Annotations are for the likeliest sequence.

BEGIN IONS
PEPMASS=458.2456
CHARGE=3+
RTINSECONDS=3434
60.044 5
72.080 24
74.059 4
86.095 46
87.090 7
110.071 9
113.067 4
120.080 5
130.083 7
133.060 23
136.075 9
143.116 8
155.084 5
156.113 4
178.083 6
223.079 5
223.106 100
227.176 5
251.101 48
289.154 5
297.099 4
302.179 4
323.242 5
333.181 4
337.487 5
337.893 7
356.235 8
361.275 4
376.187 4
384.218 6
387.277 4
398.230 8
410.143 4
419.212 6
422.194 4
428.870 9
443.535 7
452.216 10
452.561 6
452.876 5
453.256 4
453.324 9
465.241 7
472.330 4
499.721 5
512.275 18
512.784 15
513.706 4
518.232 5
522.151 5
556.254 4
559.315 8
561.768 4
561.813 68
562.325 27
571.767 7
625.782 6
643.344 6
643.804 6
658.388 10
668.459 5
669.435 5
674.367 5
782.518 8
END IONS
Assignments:
ion	m/z
y_3	387.277
y_5	559.315
y_6	658.388
y_7^2	398.230
y_9^2	512.275
y_10^2	561.813
y_11^2	643.344
b_2	251.101
a_1	60.044
a_2	223.106
prec-NH3^3	452.561
internal VDLH	465.241
immonium V	72.080
immonium L/I	86.095
immonium H	110.071
immonium Y	136.075
Best match: SYVDLHVGDVIR
Assignment confidence: 98%
Modifications: none
Precursor error: +0.2 ppm
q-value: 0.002
Order not shown by the fragments: D4-L5, G8-D9, V10-R12

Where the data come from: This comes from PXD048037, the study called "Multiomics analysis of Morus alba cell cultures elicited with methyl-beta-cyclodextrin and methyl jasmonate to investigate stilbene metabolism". Source species: Morus alba. The sample: material: suspension culture cells; extract: total protein, phenol extraction, tryptic digest. Digestion enzyme: trypsin. MS/MS on 6550 iFunnel Q-TOF LC/MS, fragmentation by CID.